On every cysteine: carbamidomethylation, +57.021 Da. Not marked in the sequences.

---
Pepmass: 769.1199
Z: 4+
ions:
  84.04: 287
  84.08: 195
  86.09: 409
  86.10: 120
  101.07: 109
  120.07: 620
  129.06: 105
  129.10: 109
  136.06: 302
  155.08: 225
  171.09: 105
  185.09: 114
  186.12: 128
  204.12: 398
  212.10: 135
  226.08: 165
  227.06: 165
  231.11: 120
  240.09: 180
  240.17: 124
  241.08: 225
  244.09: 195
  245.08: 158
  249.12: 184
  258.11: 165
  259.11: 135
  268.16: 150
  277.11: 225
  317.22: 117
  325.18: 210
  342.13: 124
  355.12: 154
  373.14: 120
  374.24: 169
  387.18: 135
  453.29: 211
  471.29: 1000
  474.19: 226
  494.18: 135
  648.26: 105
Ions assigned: 317.22 [y3] | 374.24 [y4] | 471.29 [y5] | 494.18 [b4]
Suggested sequence: YSNEEASSIIQQFEDQFSEQEIPGIGK
Probability: 0.60
Next best: anything else (confidence 0.40)
Observed mass: 3072.450 Da

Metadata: Organism of origin: Bacillus subtilis. Protease: trypsin. Acquired on TripleTOF 5600.